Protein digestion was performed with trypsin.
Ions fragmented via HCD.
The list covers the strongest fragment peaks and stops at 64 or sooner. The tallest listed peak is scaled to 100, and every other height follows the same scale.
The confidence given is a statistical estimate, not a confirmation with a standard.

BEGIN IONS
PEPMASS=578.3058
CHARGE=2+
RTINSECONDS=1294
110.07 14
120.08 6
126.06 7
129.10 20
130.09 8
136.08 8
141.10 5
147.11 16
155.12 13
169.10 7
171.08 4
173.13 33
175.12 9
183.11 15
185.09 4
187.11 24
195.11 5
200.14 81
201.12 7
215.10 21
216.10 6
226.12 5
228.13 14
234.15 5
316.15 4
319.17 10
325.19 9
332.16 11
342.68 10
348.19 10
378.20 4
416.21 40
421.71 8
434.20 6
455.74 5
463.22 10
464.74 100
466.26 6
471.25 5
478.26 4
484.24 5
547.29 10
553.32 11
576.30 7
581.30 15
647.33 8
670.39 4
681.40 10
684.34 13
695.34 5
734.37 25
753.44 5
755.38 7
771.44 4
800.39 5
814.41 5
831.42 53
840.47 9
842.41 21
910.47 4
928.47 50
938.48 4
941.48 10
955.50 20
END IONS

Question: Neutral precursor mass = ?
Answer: (m/z − 1.00728) × 2 = 1154.597 Da.

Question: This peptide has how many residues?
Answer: 11 residues.

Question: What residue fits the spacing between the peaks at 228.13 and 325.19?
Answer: The gap amounts to 97.06; the matching residue is proline (P) at residue mass 97.05.

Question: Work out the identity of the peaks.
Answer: 147.11 (y1); 234.15 (y2); 348.19 (y3); 463.22 (y4); 576.30 (y5); 647.33 (y6); 734.37 (y7); 831.42 (y8); 416.21 (y8++); 928.47 (y9); 464.74 (y9++); 228.13 (b2); 325.19 (b3); 129.10 (y1-H2O); 130.09 (y1-NH3); 910.47 (y9-H2O); 455.74 (y9-H2O++); 200.14 (a2); 185.09 (internal PS); 195.11 (internal PP); 484.24 (internal PSAID); 581.30 (internal PPSAID)

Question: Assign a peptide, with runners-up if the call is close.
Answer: NLPPSAIDNSK, probability 99%

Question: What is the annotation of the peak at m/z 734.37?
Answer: The peak at m/z 734.37 is the ion y7, which here means the last 7 residues (SAIDNSK), charge 1+.

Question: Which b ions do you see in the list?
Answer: b2 and b3.